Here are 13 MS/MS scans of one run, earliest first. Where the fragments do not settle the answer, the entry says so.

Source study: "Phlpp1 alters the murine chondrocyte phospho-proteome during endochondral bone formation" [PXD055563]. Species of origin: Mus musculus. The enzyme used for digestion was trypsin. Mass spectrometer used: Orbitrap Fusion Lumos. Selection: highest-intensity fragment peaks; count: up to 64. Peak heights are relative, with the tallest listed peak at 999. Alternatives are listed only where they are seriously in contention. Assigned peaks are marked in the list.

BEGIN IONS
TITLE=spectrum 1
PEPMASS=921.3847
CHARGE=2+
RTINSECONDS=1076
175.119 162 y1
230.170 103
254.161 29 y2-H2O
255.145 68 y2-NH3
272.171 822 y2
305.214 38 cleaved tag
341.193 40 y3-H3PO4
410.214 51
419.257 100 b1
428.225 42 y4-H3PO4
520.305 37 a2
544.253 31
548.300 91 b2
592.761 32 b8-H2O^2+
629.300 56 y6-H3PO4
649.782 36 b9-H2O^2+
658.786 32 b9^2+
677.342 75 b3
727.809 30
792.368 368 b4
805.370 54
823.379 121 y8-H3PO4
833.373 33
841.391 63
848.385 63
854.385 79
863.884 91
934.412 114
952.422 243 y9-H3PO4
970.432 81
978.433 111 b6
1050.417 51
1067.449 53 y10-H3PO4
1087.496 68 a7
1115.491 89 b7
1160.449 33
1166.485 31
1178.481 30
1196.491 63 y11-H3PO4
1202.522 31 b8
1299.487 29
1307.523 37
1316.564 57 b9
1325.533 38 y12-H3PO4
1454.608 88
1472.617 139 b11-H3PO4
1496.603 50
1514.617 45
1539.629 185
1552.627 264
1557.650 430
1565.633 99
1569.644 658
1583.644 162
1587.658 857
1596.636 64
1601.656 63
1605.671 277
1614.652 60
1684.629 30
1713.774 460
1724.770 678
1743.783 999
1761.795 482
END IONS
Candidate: (+304.21)-NEEDEGHSNSS(+79.97)PR (confident, 98%)
Elemental formula: C63[13C]7H110N21[15N]2O33P; Backbone bonds with an ion: 10 of 12

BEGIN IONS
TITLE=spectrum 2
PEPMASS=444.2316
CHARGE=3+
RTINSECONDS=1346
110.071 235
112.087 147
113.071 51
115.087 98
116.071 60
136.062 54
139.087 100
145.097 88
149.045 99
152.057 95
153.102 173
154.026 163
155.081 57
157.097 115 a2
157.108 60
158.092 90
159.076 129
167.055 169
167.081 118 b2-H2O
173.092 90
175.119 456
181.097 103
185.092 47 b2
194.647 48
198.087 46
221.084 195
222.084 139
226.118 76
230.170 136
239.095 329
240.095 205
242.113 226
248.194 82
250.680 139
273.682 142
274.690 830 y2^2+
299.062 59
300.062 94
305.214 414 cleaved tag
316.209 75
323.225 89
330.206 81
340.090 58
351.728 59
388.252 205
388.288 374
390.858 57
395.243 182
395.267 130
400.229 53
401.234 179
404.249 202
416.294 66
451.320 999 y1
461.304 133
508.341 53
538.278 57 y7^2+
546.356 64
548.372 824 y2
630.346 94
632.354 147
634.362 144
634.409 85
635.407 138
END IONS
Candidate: (+42.01)-AAAEPDADPK(+304.21) (fairly confident, 90%)
Elemental formula: C51[13C]7H92N12[15N]2O21; Backbone bonds with an ion: 4 of 9

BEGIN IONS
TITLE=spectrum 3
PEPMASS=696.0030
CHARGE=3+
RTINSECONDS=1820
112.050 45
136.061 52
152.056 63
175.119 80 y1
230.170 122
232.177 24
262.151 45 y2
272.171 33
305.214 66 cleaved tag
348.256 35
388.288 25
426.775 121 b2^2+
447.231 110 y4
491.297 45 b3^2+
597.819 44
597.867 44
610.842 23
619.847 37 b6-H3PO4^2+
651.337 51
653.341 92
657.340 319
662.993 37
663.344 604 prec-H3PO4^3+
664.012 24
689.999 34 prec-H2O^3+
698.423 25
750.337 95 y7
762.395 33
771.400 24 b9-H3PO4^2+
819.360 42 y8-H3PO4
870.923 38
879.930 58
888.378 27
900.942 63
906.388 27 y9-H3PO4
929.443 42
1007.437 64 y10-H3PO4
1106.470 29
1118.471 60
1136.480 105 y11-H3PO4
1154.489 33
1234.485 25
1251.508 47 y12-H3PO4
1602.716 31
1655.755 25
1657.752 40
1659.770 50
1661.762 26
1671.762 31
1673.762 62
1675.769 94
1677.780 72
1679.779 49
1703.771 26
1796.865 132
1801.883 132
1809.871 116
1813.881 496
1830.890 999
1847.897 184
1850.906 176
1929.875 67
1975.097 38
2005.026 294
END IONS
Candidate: (+304.21)-K(+304.21)DETSS(+79.97)SSEANSR (fairly confident, 85%) or (+304.21)-K(+304.21)DETS(+79.97)SSSEANSR (doubtful, 10%)
Positional isomers that this scan does not fully resolve.
Elemental formula: C68[13C]14H139N20[15N]4O36P; Backbone bonds with an ion: 6 of 12

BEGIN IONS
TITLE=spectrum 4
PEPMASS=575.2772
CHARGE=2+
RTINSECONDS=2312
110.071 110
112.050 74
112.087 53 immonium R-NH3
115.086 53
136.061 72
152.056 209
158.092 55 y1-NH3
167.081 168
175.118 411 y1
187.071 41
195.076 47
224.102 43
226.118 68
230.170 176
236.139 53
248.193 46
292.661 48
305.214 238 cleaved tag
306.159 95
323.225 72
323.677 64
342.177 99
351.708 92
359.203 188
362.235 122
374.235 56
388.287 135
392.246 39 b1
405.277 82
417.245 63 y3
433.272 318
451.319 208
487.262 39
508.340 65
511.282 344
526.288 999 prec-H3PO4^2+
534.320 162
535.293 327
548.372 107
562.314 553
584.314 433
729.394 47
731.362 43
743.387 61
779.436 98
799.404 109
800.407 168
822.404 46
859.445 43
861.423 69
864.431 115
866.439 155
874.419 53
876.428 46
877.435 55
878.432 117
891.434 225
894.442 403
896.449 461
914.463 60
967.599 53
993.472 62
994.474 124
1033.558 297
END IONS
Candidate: (+304.21)-SS(+79.97)SSLER (doubtful, 25%) or (+304.21)-SSS(+79.97)SLER (doubtful, 20%) or (+304.21)-S(+79.97)SSSLER (doubtful, 20%) or (+304.21)-SSSS(+79.97)LER (doubtful, 15%) or none of these (doubtful, 20%)
Positional isomers that this scan does not fully resolve.

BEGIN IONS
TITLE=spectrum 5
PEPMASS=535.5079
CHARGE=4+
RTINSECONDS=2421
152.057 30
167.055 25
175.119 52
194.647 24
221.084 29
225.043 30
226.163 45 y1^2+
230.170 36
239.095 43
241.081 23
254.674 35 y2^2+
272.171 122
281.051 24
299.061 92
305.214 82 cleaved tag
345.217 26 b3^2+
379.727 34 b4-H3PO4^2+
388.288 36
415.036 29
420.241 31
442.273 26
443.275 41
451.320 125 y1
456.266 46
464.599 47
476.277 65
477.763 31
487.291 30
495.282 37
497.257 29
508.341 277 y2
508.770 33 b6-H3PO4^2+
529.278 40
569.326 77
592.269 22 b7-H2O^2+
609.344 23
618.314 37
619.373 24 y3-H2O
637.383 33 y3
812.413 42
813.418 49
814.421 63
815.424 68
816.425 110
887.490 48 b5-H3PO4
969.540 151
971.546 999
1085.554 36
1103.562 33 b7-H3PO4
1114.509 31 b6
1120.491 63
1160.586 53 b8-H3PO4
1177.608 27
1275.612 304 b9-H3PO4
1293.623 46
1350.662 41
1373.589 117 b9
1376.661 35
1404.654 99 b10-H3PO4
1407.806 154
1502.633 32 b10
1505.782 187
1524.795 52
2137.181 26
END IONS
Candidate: (+304.21)-RVES(+79.97)EESGDEEGK(+304.21) (confident, 99%)
Elemental formula: C72[13C]14H142N19[15N]4O37P; Backbone bonds with an ion: 6 of 12

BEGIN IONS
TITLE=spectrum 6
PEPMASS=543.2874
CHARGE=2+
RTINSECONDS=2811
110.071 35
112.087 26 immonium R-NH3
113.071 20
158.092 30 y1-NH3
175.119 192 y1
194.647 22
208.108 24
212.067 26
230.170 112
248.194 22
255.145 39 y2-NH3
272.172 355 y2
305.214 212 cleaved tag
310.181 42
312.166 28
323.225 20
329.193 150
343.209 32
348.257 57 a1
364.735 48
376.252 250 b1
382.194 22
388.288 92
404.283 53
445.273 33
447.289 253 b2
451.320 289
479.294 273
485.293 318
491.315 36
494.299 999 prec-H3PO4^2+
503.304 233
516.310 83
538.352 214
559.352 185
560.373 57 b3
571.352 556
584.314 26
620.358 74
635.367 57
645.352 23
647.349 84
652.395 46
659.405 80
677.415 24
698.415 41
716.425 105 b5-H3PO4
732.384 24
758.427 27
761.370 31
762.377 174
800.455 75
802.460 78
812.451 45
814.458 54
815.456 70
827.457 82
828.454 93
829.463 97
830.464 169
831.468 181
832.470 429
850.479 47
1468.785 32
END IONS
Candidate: (+304.21)-AALSS(+79.97)PR (fairly confident, 90%)
Elemental formula: C37[13C]7H78N11[15N]2O16P; Backbone bonds with an ion: 5 of 6

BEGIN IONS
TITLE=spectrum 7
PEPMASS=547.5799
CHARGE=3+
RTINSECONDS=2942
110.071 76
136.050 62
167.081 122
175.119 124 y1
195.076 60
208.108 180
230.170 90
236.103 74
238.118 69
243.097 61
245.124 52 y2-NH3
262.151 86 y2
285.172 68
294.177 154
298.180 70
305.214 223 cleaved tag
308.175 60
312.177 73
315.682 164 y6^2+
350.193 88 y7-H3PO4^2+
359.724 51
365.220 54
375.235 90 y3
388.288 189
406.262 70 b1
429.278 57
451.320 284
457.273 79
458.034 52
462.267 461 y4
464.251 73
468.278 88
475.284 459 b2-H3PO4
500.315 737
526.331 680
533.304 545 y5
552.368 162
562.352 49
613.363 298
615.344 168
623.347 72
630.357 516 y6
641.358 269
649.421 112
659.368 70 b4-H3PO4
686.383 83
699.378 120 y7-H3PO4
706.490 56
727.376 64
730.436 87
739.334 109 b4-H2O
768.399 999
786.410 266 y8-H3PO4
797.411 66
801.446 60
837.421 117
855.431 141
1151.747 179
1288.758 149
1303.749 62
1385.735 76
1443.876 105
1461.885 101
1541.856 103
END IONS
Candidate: (+304.21)-TS(+79.97)PSSS(+79.97)PASLSR (fairly confident, 95%)
Elemental formula: C55[13C]7H108N16[15N]2O29P2; Backbone bonds with an ion: 7 of 11

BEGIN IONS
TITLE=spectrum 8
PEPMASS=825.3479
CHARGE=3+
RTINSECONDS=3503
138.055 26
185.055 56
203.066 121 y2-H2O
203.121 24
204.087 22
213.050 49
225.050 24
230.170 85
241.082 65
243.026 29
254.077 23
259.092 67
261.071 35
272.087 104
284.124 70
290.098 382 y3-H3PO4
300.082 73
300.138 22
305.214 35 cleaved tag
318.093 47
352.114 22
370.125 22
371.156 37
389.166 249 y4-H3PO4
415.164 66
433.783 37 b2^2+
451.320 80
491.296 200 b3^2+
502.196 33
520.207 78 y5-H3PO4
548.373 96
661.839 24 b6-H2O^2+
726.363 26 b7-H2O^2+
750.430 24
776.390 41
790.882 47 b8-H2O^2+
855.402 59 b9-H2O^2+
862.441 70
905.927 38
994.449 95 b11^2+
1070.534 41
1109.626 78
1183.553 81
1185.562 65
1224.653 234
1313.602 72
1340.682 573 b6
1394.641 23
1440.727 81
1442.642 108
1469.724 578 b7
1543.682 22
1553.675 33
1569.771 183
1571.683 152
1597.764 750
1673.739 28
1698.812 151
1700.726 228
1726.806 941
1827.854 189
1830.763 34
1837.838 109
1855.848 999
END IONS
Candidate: (+304.21)-K(+304.21)EDEDDEEEEMVS(+79.97)DS (fairly confident, 85%) or (+304.21)-K(+304.21)EDEDDEEEEMVSDS(+79.97) (doubtful, 15%)
Positional isomers that this scan does not fully resolve.
Elemental formula: C84[13C]14H155N18[15N]4O47PS; Backbone bonds with an ion: 5 of 14

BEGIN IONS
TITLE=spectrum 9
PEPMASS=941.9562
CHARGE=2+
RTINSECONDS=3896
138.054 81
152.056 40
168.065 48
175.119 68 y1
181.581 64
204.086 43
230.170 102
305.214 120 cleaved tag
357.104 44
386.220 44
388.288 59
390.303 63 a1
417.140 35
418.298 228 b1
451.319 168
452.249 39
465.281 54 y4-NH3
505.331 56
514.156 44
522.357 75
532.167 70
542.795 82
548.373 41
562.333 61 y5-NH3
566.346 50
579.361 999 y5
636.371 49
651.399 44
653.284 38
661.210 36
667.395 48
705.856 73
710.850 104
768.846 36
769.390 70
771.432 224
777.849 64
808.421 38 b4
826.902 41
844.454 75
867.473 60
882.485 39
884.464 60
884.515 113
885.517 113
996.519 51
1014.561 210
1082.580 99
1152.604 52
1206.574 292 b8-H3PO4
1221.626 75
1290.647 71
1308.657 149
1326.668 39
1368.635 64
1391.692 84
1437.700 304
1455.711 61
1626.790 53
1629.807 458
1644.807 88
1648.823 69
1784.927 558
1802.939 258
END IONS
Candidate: (+304.21)-IC(+57.02)TEQSNS(+79.97)PPPIR (leaning, 65%) or (+304.21)-IC(+57.02)TEQS(+79.97)NSPPPIR (doubtful, 15%) or (+304.21)-IC(+57.02)T(+79.97)EQSNSPPPIR (doubtful, 5%)
Positional isomers that this scan does not fully resolve.

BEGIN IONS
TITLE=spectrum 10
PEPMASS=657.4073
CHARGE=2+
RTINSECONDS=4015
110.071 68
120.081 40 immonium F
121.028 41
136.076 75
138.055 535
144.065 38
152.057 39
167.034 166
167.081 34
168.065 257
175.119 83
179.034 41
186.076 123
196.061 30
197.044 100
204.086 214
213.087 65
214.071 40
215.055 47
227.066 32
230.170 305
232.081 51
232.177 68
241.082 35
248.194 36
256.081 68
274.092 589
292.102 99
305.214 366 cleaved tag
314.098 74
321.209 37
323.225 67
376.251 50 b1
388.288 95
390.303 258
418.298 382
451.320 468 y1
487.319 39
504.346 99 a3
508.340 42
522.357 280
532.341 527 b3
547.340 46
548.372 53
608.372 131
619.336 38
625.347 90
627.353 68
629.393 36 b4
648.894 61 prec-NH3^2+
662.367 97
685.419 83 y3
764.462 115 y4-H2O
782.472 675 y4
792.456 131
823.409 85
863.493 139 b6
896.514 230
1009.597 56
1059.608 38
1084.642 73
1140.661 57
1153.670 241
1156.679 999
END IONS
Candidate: (+304.21)-AVGPSFK(+304.21) (leaning, 75%) or none of these (doubtful, 25%)

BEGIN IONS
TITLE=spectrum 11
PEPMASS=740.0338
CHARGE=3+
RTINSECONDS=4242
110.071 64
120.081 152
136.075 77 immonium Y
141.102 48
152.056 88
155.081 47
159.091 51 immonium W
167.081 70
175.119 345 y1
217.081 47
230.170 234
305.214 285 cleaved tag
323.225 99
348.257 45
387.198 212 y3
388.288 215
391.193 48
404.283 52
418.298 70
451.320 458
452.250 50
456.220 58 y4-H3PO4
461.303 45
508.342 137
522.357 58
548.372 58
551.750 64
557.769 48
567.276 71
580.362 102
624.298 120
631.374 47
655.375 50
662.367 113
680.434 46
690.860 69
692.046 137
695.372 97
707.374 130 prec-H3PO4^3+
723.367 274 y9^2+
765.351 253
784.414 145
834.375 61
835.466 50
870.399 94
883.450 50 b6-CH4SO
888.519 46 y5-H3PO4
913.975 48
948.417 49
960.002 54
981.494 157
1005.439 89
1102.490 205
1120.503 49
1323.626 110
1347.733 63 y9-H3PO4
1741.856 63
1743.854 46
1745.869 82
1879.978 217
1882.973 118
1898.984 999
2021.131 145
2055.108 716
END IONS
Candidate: (+304.21)-GTM(+15.99)YSSWVK(+304.21)S(+79.97)PDR (fairly confident, 90%)
Elemental formula: C82[13C]14H151N20[15N]4O31PS; Backbone bonds with an ion: 3 of 12

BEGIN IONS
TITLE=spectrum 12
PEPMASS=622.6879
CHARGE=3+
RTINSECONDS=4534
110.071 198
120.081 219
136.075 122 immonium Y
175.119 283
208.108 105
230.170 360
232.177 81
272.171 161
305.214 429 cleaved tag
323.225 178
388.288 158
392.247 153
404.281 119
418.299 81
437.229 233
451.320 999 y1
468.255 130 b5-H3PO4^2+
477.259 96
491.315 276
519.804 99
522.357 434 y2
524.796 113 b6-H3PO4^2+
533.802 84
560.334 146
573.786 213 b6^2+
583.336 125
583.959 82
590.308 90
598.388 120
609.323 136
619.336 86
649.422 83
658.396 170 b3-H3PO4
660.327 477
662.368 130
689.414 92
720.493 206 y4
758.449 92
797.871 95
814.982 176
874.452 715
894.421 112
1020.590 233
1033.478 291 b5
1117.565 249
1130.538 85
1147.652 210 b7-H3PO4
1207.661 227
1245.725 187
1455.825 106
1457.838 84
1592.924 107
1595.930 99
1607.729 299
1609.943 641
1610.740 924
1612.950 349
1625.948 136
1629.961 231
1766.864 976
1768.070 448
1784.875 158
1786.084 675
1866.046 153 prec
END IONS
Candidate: (+304.21)-QRS(+79.97)YNLVVAK(+304.21) (confident, 99%)
Elemental formula: C68[13C]14H139N18[15N]4O24P; Backbone bonds with an ion: 4 of 9

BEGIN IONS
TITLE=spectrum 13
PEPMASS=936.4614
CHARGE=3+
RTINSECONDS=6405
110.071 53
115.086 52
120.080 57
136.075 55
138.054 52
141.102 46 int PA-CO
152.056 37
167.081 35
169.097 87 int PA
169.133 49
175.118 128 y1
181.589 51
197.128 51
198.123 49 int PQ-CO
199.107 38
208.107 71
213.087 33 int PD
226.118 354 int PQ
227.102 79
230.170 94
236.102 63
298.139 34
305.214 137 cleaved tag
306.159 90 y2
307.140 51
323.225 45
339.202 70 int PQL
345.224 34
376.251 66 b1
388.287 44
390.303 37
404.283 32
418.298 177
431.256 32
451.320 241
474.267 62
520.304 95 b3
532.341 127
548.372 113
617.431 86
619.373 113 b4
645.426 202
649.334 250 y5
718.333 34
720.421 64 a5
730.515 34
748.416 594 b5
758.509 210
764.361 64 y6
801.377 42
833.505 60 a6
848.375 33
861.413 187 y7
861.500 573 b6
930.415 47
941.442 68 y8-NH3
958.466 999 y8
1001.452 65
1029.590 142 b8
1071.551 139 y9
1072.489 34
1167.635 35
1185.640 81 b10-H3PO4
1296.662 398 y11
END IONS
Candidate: (+304.21)-AGSVELPASS(+79.97)PMPQLPPDTLEMR (fairly confident, 85%) or (+304.21)-AGSVELPAS(+79.97)SPMPQLPPDTLEMR (doubtful, 15%)
Positional isomers that this scan does not fully resolve.
Elemental formula: C112[13C]7H197N28[15N]2O41PS2; Backbone bonds with an ion: 14 of 22